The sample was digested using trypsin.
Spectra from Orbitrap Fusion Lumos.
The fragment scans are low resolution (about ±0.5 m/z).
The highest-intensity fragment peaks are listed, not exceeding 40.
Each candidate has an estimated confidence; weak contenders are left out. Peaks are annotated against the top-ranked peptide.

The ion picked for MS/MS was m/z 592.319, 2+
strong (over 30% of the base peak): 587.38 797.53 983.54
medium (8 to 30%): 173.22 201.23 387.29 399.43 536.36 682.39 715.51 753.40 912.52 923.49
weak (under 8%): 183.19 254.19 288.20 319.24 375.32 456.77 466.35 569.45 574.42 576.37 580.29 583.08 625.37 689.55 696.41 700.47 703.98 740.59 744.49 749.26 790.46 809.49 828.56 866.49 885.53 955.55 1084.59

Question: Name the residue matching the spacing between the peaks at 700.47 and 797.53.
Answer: The observed gap, 97.06, agrees with the residue mass of proline (P), 97.05.

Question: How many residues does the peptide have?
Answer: 11 residues in total.

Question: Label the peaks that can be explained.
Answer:
a2+: 173.22
b2-H2O+: 183.19
b2+: 201.23
b3-H2O+: 254.19
y2+: 288.20
y3+: 375.32
b4+: 387.29
y7++: 399.43
y8++: 456.77
b5-H2O+: 466.35
y5+: 587.38
y6-H2O+: 682.39
y6+: 700.47
y7+: 797.53
b8+: 809.49
y8+: 912.52
y9+: 983.54
y10+: 1084.59

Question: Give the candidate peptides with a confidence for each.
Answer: VTADPLPDSLR (0.99)